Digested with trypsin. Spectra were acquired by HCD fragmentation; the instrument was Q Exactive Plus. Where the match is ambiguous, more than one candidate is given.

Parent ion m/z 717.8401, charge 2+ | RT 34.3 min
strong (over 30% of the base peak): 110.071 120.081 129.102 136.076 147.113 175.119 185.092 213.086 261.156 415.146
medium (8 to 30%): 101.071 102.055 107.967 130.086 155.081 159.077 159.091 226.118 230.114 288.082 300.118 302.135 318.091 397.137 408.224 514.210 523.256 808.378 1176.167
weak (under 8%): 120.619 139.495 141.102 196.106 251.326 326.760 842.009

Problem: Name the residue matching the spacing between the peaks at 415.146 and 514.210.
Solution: Spacing 99.064 -> valine (V), residue mass 99.068.

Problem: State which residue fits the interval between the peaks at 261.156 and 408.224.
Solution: The observed gap, 147.068, agrees with the residue mass of phenylalanine (F), 147.068.

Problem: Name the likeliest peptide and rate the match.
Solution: PDSDVLIGDDFNK [0.99]

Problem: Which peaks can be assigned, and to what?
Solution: 120.081 -> imm. F | 129.102 -> y1-H2O | 130.086 -> y1-NH3 | 147.113 -> y1 | 185.092 -> a2 | 213.086 -> b2 | 261.156 -> y2 | 288.082 -> int(GDD) | 300.118 -> b3 | 302.135 -> int(SDV) | 318.091 -> int(DSD) | 397.137 -> b4-H2O | 408.224 -> y3 | 415.146 -> b4 | 514.210 -> b5 | 523.256 -> y4 | 808.378 -> y7

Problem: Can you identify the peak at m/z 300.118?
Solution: m/z 300.118: b3, the first 3 residues (PDS), charge 1+.

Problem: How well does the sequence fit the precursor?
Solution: The theoretical m/z is 717.8410, which gives an error of -1.2 ppm.